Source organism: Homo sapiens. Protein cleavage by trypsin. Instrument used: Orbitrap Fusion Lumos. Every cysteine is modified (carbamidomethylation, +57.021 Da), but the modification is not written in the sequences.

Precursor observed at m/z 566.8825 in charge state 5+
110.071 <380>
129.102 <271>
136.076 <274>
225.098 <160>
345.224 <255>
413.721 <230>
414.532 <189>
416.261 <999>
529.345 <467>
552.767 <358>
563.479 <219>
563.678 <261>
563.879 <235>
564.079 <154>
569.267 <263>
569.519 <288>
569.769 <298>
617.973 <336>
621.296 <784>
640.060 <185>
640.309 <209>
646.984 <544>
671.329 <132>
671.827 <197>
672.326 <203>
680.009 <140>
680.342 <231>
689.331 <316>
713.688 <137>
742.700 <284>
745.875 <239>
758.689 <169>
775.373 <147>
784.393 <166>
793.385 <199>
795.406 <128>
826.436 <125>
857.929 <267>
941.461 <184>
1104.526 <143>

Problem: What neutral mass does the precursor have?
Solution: Subtract 1.00728 from the m/z and multiply the result by 5: 2829.376 Da.

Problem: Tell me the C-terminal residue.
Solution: Residue: arginine (R).

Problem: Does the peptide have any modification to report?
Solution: No, nothing to report.

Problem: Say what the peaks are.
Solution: [(345.22, "y3"), (416.26, "y4"), (529.35, "y5"), (826.44, "y7"), (413.72, "y7²⁺"), (941.46, "y8"), (1104.53, "y9"), (552.77, "y9²⁺"), (621.30, "y10²⁺"), (414.53, "y10³⁺"), (784.39, "y13²⁺"), (857.93, "y14²⁺"), (617.97, "y15³⁺"), (646.98, "y16³⁺"), (680.01, "y17³⁺"), (713.69, "y18³⁺"), (742.70, "y19³⁺"), (793.39, "b7"), (689.33, "b12²⁺"), (745.88, "b13²⁺"), (795.41, "b14²⁺"), (775.37, "b7-H2O"), (563.48, "precursor-NH3⁵⁺"), (225.10, "SH internal"), (110.07, "immonium H"), (136.08, "immonium Y"), (563.68, "precursor-NH3⁵⁺ M+1"), (563.88, "precursor-NH3⁵⁺ M+2"), (564.08, "precursor-NH3⁵⁺ M+3"), (680.34, "y17³⁺ M+1")]

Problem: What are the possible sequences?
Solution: KQQGYSTVSHFNIVHYDCHLAAVR
How sure: almost certain, 99%

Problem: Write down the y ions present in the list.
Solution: y3, y4, y5, y7, y8, y9, y10, y13, y14, y15, y16, y17, y18 and y19.

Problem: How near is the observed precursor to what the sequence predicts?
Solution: By calculation the m/z is 566.8827, which means an error of -0.3 ppm.

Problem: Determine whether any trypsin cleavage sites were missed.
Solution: After K1; 1 in total.

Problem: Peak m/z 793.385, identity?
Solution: The ion b7 accounts for m/z 793.385: the first 7 residues (KQQGYST), charge 1+.